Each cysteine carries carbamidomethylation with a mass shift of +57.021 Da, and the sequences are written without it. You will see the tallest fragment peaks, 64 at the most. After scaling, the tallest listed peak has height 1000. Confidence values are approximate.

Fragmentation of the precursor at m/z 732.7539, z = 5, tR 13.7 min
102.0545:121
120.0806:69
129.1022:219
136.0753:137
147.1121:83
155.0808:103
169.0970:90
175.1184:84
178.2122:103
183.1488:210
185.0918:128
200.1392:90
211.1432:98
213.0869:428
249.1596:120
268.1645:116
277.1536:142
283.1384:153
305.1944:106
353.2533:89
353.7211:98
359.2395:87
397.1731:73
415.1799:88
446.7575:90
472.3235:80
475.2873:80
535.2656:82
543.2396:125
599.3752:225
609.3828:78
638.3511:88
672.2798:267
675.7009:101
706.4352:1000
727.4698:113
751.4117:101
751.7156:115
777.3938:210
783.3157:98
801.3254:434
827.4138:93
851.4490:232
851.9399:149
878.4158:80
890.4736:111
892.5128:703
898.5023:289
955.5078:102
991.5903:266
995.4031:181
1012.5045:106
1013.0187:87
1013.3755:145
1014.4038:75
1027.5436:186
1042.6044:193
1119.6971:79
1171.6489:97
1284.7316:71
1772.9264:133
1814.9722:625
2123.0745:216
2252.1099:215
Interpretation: SPTEQEEPDPANLEVDHDFFQDKVWPHLALR (prob. 99%)
Mods: none | Precursor mass error: +0.1 ppm | Share of listed intensity explained: 50% | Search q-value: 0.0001 | Order not shown by the fragments: S1-P2, T3-E4, P8-L13, D16-K23, A29-L30
Fragment matches:
175.1184	y1
359.2395	y3
472.3235	y4
609.3828	y5
305.1944	y5++
706.4352	y6
353.7211	y6++
892.5128	y7
446.7575	y7++
991.5903	y8
1012.5045	y16++
2123.0745	y17
2252.1099	y18
185.0918	b2
415.1799	b4
543.2396	b5
672.2798	b6
801.3254	b7
397.1731	b4-H2O
783.3157	b7-H2O
995.4031	b9-H2O
169.0970	PA internal
213.0869	PD internal
283.1384	PAN internal
102.0545	Imm-E
120.0806	Imm-F

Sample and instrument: Cell lysates digested, peptides fractionated into many fractions (possibly stable isotope labelled), analysed by LC-MS/MS on an Orbitrap Fusion Lumos; reanalysed with MaxQuant. Cleaved with trypsin. These spectra were measured on Orbitrap Fusion Lumos.